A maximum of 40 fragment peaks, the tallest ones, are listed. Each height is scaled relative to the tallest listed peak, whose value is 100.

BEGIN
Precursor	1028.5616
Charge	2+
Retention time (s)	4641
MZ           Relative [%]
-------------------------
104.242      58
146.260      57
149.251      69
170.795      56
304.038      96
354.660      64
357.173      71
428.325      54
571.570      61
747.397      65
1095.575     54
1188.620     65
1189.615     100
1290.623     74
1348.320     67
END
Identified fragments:
747.397 → y7
1188.620 → y12
357.173 → b3 +LQD
Ranking:
- LQDIAILTGGDVISEDVGLK	toss-up, 60%
- anything else	toss-up, 40%

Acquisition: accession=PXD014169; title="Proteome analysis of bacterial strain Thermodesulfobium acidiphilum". In terms of species, the sample is from Thermodesulfobium acidiphilum. Proteome survey of the acidophilic sulfate-reducing bacterium Thermodesulfobium acidiphilum strain 3127-1. A single cell digest was fractionated off-line by strong cation exchange, and each fraction was analysed by LC-MS/MS. There are no experimental groups. Experimental condition: run type: fraction series; strain: 3127-1; material: cells; extract: tryptic peptides, SCX fractionated. Digestion was done with trypsin. Setup: Q Exactive, HCD.